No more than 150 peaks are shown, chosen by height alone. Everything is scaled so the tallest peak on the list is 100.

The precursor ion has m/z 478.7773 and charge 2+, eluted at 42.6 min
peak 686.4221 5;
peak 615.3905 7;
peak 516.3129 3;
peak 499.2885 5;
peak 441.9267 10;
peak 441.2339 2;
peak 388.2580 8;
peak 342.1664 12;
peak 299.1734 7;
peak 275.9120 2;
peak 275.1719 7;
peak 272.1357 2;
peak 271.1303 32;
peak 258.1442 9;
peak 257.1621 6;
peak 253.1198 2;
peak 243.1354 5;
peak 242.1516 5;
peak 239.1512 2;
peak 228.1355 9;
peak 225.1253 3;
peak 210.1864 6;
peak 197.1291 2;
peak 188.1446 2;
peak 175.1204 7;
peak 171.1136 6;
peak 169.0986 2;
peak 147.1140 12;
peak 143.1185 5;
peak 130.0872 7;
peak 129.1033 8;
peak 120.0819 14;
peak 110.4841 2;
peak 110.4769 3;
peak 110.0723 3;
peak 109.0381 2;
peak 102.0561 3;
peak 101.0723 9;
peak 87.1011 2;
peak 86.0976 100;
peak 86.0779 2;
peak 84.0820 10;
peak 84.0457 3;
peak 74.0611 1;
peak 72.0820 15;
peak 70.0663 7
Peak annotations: immonium L/I = 86.0976 | b2 = 271.1303 | immonium V = 72.0820 | b3 = 342.1664 | y1 = 147.1140 | immonium K-NH3 = 84.0820 | immonium Q = 101.0723 | internal VQ = 228.1355 | y2-NH3 = 258.1442 | y3 = 388.2580 | y1-H2O = 129.1033 | internal AVQ = 299.1734 | y1-NH3 = 130.0872 | y5 = 615.3905 | y2 = 275.1719 | internal AV = 171.1136 | y2-H2O = 257.1621 | y4-NH3 = 499.2885 | a2 = 243.1354 | internal AV-CO = 143.1185 | y6 = 686.4221 | internal QI = 242.1516 | y4 = 516.3129 | immonium E = 102.0561 | immonium E-H2O = 84.0457 | b2-H2O = 253.1198 | b2 isotope = 272.1357 | b4 = 441.2339 | immonium L/I isotope = 87.1011
Best hit: (+27.99)-ELAVQIQK
How sure: high, 90%
Chemical formula: C42H73N11O14; Bonds covered: 6 of 7; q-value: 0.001; Organism: Homo sapiens; Order not fixed by the main ion series: E1-L2

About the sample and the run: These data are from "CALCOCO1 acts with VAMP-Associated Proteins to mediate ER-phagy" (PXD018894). The origin of the sample is Homo sapiens. The protein sample was treated with trypsin for digestion. Data were collected with HCD fragmentation on Q Exactive.